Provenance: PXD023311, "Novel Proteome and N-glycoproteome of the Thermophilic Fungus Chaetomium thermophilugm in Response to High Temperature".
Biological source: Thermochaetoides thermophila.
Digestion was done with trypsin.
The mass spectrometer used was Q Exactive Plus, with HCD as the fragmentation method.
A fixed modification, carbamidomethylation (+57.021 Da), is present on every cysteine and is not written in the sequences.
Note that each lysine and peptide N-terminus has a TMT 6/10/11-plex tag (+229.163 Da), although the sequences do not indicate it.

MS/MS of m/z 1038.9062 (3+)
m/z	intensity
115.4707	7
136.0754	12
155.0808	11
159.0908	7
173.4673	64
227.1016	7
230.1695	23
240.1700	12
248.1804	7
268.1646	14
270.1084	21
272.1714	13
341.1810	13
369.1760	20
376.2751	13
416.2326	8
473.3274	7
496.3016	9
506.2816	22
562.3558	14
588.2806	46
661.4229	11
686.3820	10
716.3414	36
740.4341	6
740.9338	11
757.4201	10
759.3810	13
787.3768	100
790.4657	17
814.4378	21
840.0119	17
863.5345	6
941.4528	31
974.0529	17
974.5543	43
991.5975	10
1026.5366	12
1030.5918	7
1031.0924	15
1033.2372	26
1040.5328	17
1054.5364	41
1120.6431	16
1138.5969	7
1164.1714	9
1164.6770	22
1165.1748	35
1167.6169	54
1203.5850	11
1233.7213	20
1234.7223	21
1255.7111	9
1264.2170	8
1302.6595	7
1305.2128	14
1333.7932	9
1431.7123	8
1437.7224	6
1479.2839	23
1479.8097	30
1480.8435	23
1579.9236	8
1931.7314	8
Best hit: unknown
Neutral mass: 3113.697 Da